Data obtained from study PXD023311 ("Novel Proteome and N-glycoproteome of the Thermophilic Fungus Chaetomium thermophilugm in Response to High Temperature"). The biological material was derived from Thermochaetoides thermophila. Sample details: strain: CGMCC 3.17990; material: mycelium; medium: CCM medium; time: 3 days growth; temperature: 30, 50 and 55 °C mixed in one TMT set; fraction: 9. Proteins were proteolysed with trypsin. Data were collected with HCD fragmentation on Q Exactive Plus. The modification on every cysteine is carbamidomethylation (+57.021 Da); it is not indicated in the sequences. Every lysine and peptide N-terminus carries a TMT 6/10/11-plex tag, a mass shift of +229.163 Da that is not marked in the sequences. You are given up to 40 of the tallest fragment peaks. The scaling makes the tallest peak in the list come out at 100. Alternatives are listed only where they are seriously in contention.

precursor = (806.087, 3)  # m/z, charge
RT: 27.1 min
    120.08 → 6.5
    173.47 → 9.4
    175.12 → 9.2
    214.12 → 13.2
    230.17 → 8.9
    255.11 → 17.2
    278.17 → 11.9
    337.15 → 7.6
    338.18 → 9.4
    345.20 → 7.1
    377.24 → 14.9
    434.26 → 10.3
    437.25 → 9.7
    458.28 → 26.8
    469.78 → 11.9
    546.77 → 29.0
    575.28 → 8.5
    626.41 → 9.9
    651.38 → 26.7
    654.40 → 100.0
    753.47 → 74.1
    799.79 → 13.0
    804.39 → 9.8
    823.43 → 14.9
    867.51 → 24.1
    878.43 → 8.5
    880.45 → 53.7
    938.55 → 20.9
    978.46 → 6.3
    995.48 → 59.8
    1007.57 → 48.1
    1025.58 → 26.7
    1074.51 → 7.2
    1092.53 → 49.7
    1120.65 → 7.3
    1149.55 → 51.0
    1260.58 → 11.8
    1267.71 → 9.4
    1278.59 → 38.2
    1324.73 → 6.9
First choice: DLPVVNASIEGPN(deam)GGDTIVYR - 99%
PTMs: deamidation on N13 | Elemental formula: C103[13C]4H171N26[15N]O36 | Theoretical neutral mass: 2415.2485 Da | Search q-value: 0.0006 | Protein: dihydrolipoyllysine-residue succinyltransferase (CTHT_0048180, G0SAX9) | Protein positions: 261-281 | Observed mass: 2415.239 Da | Residues whose order the peaks leave open: P3-V4, G15-D16, T17-I18
Annotation: [(175.12, "y1"), (338.18, "y2"), (437.25, "y3"), (651.38, "y5"), (823.43, "y7"), (880.45, "y8"), (995.48, "y9"), (1092.53, "y10"), (546.77, "y10++"), (1149.55, "y11"), (575.28, "y11++"), (1278.59, "y12"), (345.20, "b1"), (458.28, "b2"), (654.40, "b4"), (753.47, "b5"), (867.51, "b6"), (938.55, "b7"), (1025.58, "b8"), (1267.71, "b10"), (1324.73, "b11"), (978.46, "y9-NH3"), (1074.51, "y10-H2O"), (1260.58, "y12-H2O"), (1007.57, "b8-H2O"), (1120.65, "b9-H2O"), (626.41, "a4"), (214.12, "int VN"), (230.17, "intact tag")]